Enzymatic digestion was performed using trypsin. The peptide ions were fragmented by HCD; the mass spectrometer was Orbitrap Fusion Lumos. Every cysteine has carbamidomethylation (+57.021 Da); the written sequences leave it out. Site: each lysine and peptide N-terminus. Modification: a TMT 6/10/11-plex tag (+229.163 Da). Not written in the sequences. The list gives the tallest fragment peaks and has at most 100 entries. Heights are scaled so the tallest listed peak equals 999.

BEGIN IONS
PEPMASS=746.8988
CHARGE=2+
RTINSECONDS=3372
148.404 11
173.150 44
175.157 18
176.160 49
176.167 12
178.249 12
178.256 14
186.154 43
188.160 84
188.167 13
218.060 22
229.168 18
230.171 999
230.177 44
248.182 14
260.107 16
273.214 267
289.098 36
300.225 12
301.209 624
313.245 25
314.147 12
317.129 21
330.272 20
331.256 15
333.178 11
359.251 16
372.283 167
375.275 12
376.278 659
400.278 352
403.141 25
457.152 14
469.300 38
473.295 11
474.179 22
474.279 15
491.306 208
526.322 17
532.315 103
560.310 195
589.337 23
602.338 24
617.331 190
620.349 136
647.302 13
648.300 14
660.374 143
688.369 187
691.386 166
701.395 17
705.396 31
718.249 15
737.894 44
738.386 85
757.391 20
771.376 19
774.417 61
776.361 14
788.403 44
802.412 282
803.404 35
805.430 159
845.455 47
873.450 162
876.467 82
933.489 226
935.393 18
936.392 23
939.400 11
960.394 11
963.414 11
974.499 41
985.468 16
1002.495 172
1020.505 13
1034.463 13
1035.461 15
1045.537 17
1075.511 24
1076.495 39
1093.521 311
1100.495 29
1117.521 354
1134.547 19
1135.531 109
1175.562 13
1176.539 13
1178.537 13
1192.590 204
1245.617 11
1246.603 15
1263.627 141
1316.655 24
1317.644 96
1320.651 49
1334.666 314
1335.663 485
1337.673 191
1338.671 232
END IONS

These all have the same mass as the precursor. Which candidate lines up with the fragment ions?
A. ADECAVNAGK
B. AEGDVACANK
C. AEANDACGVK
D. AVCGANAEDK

D

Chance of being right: 99%
Ions assigned: {"376.278": "y1", "491.306": "y2", "620.349": "y3", "691.386": "y4", "805.430": "y5", "876.467": "y6", "933.489": "y7", "1093.521": "y8", "1192.590": "y9", "301.209": "b1", "400.278": "b2", "560.310": "b3", "617.331": "b4", "688.369": "b5", "802.412": "b6", "873.450": "b7", "1002.495": "b8", "1117.521": "b9", "359.251": "y1-NH3", "473.295": "y2-H2O", "474.279": "y2-NH3", "602.338": "y3-H2O", "788.403": "y5-NH3", "1075.511": "y8-H2O", "1076.495": "y8-NH3", "1175.562": "y9-NH3", "985.468": "b8-NH3", "1100.495": "b9-NH3", "273.214": "a1", "372.283": "a2", "532.315": "a3", "589.337": "a4", "660.374": "a5", "774.417": "a6", "845.455": "a7", "974.499": "a8", "737.894": "prec-H2O++", "738.386": "prec-NH3++", "218.060": "CG internal", "260.107": "VC internal", "289.098": "CGA internal", "314.147": "GANA internal", "317.129": "VCG internal", "403.141": "CGAN internal", "230.171": "cleaved tag"}